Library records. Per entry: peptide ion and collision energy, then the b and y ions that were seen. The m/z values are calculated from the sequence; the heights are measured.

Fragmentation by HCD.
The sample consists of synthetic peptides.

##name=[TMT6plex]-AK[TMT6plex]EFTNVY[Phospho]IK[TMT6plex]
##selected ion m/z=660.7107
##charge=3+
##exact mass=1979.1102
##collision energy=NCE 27
#M/Z	I	Ion
329.736	110	b2^2
376.276	360	y1
394.258	430	b3^2
467.792	390	b4^2
473.254	100	y5^2
489.360	360	y2
518.316	660	b5^2
575.337	980	b6^2
624.871	1000	b7^2
732.389	590	y3
746.386	420	b8^2
802.928	350	b9^2
831.458	310	y4
945.501	200	y5
1046.548	160	y6

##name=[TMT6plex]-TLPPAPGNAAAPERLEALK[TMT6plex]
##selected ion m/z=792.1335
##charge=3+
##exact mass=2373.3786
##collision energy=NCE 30
#M/Z	I	Ion
331.218	231	b1
444.302	461	b2
709.445	77	b5
833.478	154	y14^2
917.523	154	y16^2
966.049	1000	y17^2
1022.591	154	y18^2

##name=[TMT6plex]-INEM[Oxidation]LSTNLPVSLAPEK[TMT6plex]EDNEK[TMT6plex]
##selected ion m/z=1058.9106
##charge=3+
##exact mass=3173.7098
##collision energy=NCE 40
#M/Z	I	Ion
343.254	556	b1
367.698	67	y4^2
376.276	700	y1
457.297	467	b2
505.318	167	y2
586.340	1000	b3
610.848	167	y6^2
619.361	855	y3
675.369	44	y7^2
723.896	878	y8^2
733.375	633	b4
734.388	433	y4
759.414	389	y9^2
815.956	67	y10^2
846.459	422	b5
859.472	244	y11^2
863.431	289	y5
909.006	33	y12^2
933.491	178	b6
957.533	322	y13^2
1034.539	111	b7
1148.582	489	b8
1220.689	244	y6
1221.678	78	y18^2
1261.666	278	b9
1349.731	78	y7
1359.717	44	y20^2
1446.784	922	y8
1517.821	222	y9
1630.905	56	y10
1717.937	78	y11
1914.058	67	y13

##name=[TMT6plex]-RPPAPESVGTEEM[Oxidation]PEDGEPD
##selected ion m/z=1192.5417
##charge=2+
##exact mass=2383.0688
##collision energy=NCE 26
#M/Z	I	Ion
231.098	150	y2
386.271	170	b1
651.414	70	b4
740.386	20	b12^2
758.284	140	y7
813.903	60	b13^2
877.509	40	b6
905.319	30	y8
926.951	110	b15^2
984.465	1000	b16^2
1012.975	50	b17^2
1034.362	20	y9
1077.497	920	b18^2
1120.631	20	b9
1126.023	40	b19^2
1221.679	10	b10
1321.474	10	y12
1350.721	30	b11
1479.764	30	b12
1626.799	50	b13

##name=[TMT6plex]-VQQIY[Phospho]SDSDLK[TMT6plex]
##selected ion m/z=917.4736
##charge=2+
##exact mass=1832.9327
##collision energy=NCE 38
#M/Z	I	Ion
329.239	660	b1
376.276	700	y1
457.297	560	b2
489.360	1000	y2
585.356	600	b3
604.387	120	y3
691.419	430	y4
698.440	320	b4
806.446	80	y5
893.478	170	y6
941.469	80	b5
1136.507	120	y7
1143.528	140	b7
1230.561	20	b8
1249.591	80	y8
1345.587	170	b9
1458.672	30	b10